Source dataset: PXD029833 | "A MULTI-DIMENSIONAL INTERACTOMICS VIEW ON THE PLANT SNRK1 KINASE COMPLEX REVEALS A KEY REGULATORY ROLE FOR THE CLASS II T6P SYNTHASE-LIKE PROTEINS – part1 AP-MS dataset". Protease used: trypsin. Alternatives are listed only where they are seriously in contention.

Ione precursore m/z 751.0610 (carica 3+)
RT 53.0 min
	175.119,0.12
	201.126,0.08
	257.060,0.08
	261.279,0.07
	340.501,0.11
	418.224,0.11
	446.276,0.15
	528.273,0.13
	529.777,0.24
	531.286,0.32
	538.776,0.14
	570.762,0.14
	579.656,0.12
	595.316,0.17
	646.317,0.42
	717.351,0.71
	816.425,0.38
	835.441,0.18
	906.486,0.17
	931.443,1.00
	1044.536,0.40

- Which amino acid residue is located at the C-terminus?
  It is arginine (R).

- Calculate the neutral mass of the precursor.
  Result 2250.161 Da; calc: (m/z − 1.00728) × 3.

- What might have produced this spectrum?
  KFAVQNFATSLLDVADNLER
Estimated confidence: almost certain, 99%

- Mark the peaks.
  931.443 y8
717.351 y6
646.317 y5
1044.536 y9
816.425 y7
531.286 y4
835.441 b7
595.316 b11-18^2
906.486 b8
446.276 b4
538.776 b10-18^2
175.119 y1
418.224 b7^2

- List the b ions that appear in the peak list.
  b4, b7 and b8.